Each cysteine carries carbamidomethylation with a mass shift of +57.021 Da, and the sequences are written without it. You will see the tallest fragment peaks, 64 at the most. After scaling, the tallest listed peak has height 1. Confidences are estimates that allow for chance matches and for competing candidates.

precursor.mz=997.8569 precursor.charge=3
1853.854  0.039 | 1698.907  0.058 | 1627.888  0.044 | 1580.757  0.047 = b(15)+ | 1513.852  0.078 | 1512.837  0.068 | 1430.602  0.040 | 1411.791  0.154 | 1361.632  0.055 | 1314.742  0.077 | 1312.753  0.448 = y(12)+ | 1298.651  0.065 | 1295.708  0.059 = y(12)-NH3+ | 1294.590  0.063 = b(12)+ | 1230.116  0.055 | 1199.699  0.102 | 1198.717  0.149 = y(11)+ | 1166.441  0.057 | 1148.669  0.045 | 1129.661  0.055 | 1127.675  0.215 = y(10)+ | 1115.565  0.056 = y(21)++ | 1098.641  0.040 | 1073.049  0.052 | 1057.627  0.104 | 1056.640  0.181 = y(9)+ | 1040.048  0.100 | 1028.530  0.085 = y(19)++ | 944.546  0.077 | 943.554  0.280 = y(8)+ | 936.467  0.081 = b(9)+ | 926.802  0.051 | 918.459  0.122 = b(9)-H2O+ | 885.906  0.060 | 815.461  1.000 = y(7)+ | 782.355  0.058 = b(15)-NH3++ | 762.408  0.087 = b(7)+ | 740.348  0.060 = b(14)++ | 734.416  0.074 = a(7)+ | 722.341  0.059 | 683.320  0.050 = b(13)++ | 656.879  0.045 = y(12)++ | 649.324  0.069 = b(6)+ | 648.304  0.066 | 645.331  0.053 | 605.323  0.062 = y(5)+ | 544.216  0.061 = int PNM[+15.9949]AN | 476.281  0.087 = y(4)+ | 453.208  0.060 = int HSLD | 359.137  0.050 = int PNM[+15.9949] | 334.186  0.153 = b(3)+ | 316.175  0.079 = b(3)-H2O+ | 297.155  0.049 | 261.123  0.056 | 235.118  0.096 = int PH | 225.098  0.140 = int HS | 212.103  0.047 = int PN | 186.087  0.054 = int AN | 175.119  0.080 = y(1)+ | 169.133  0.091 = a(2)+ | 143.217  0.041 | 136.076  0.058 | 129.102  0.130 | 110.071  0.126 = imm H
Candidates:
#1 VPHSLDLSSPNM[+15.9949]ANTVNAALKPLETLSR | 99%
Modified residues: oxidation on M12
Elemental formula: C128H215N37O43S
Calculated mass: 2990.5495 Da
Precursor error: -0.2 ppm
From protein: E3 ubiquitin-protein ligase HUWE1 (HUWE1, Q7Z6Z7)
Precursor neutral mass: 2990.549 Da
Order taken from the database: V1-H3, S4-D6, P10-M12, P22-L23, T25-S27

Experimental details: Source species: Homo sapiens. Sample conditions: clinical group: histologically normal; time: adult; material: B cells; extract: basic reversed-phase peptide fractionation; method: basic reversed-phase fractionation, LTQ Orbitrap Elite; fraction: 07. Proteins were proteolysed with trypsin. Precursor fragmentation: HCD.